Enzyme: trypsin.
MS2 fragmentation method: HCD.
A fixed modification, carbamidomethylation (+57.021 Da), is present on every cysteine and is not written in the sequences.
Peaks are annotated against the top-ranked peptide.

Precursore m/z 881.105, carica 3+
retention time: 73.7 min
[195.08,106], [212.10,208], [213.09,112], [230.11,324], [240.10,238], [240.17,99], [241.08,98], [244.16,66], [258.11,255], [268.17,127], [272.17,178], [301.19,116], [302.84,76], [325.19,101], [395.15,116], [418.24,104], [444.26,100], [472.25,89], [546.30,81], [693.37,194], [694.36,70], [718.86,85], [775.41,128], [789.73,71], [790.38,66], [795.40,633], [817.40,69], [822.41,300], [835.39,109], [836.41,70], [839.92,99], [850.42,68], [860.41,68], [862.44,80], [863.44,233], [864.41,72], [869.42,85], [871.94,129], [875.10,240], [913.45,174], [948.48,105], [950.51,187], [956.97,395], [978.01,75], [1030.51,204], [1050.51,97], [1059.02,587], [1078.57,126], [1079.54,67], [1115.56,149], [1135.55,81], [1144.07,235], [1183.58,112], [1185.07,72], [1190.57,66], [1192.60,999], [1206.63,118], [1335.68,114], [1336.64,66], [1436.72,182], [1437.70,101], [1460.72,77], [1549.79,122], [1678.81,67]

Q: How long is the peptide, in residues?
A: 23 residues in total.

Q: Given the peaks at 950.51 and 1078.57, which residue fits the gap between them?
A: Measured gap 128.06 versus residue mass 128.06: a match to glutamine (Q).

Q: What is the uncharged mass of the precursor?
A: Multiplying (m/z − 1.00728) by 3 gives a neutral mass of 2640.293 Da.

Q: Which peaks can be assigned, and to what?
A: 230.11 (a2), 240.10 (b2-H2O), 241.08 (b2-NH3), 258.11 (b2), 268.17 (internal-PGL), 325.19 (internal-PGLG), 395.15 (b4-NH3), 418.24 (y4), 472.25 (internal-PGLGF), 546.30 (y5), 693.37 (y6), 718.86 (y12++), 775.41 (y13++), 795.40 (y21+++), 822.41 (y7), 839.92 (y14++), 875.10 (precursor-H2O+++), 913.45 (y15++), 948.48 (y16-NH3++), 950.51 (y8), 956.97 (y16++), 1030.51 (y17++), 1050.51 (y18-NH3++), 1059.02 (y18++), 1078.57 (y9), 1115.56 (y19++), 1135.55 (y20-NH3++), 1144.07 (y20++), 1183.58 (y21-H2O++), 1192.60 (y21++), 1206.63 (y10), 1335.68 (y11), 1436.72 (y12), 1549.79 (y13), 1678.81 (y14)

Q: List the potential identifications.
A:
1) QEPGLGFSFELTEQQKEFQATAR (prob. 0.99)